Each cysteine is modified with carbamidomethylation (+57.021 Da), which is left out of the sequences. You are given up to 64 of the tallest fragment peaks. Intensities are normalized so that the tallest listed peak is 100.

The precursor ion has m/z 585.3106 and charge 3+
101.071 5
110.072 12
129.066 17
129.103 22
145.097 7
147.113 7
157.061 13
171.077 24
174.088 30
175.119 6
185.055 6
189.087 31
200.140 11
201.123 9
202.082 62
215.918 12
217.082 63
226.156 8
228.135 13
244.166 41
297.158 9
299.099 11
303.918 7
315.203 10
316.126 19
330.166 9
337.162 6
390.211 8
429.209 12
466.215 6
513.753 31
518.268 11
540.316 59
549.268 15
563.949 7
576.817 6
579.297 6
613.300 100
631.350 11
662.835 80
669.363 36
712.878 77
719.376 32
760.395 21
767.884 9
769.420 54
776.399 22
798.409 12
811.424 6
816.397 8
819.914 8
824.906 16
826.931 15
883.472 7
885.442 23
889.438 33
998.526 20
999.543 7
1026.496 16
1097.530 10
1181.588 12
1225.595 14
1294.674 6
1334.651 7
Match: TDLSGQELVRDPQAPK
Estimated confidence: almost certain, 99%
Theoretical neutral mass: 1752.9006 Da; Mass error: +5.3 ppm; Bonds covered: 8 of 15; From protein: Insulin-like peptide INSL5 (Insl5, Q9WUG6); Position in protein: 85-100; Taxon: Mus musculus; Order not shown by the fragments: G5-D11, P12-Q13
Peaks accounted for:
101.071 imm. Q
129.103 y1-H2O
147.113 y1
189.087 a2
217.082 b2
226.156 y2-H2O
244.166 y2
297.158 PQA internal
315.203 y3
330.166 b3
540.316 y5
669.363 y12++
712.878 y13++
769.420 y14++
826.931 y15++

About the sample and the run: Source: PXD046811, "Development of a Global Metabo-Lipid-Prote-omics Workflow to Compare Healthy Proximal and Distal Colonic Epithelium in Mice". Biological source: Mus musculus. Conditions of this sample: genotype: wild type; health: healthy. The digestion used trypsin. Mass spectrometer Q Exactive HF-X, fragmentation HCD.